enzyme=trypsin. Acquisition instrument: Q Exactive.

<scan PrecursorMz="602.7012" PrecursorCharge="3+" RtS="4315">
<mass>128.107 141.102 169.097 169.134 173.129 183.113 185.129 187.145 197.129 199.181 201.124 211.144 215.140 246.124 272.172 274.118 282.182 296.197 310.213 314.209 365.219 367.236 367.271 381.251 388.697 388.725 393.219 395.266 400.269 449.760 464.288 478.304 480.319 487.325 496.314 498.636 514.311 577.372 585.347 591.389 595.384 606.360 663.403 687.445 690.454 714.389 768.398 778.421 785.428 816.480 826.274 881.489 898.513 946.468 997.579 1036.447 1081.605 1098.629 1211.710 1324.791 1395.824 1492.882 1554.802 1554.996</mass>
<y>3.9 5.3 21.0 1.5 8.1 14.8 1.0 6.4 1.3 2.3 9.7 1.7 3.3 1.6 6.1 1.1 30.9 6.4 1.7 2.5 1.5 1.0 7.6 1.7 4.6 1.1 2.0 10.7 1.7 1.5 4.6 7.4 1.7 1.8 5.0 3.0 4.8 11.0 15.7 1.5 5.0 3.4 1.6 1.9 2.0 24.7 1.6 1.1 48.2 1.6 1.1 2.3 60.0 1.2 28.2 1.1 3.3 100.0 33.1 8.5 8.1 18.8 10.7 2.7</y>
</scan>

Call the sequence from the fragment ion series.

With a charge of 3+, the precursor at m/z 602.7012 amounts to 1805.082 Da as a neutral molecule.

y series (read from the C-terminus; start 19.018, water plus a proton):
y2 272.172: +253.154 = maybe P + R; order not shown
y3 400.269: +128.097 = K
y4 514.311: +114.042 = N
y5 585.347: +71.036 = A
y6 714.389: +129.042 = E
y7 785.428: +71.039 = A
y8 898.513: +113.085 = L/I
y9 997.579: +99.066 = V
y10 1098.629: +101.050 = T
y11 1211.710: +113.081 = L/I
y12 1324.791: +113.081 = L/I
y13 1395.824: +71.033 = A
y14 1492.882: +97.058 = P
Gap from the last y ion to MH+: 313.21 = a gap, not read here

Starting from a proton (1.007), the b series reads from the N-terminus:
b2 201.124: +200.117 = maybe L/I + S, or T + V; order not shown
b3 314.209: +113.085 = L/I
b ion 595.384: +281.175 = a gap, not read here

These steps get as far as [200.117]LPALLTVLAEANK[253.154], leaving the gaps open. Leu and Ile weigh the same, so both are written L.

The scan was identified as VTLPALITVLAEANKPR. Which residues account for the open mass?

200.117 = VT (calculated 200.116)
253.154 = PR (calculated 253.154)
Total: 1805.077 Da calculated, 1805.082 Da from the precursor.

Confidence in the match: very high
Matched peaks: 1098.629 y10+, 898.513 y8+, 785.428 y7+, 1211.710 y11+, 282.182 internal LPA, 997.579 y9+, 714.389 y6+, 169.097 internal PA, 1492.882 y14+, 585.347 y5+, 183.113 b2-H2O+, 577.372 b6-H2O+, 395.266 internal LPAL, 201.124 b2+, 1324.791 y12+, 173.129 a2+, 1395.824 y13+, 187.145 internal TL-CO, 296.197 b3-H2O+, 272.172 y2+, 141.102 internal PA-CO, 496.314 internal PALIT, 595.384 b6+, 514.311 y4+, 464.288 b5-H2O+, 606.360 y11++, 1081.605 y10-NH3+, 215.140 internal TL, 314.209 b3+, 881.489 y8-NH3+, 393.219 y7++, 690.454 b7-H2O+, 400.269 y3+, 211.144 internal LP, 768.398 y7-NH3+, 449.760 y8++, 197.129 internal TL-H2O, 185.129 internal AL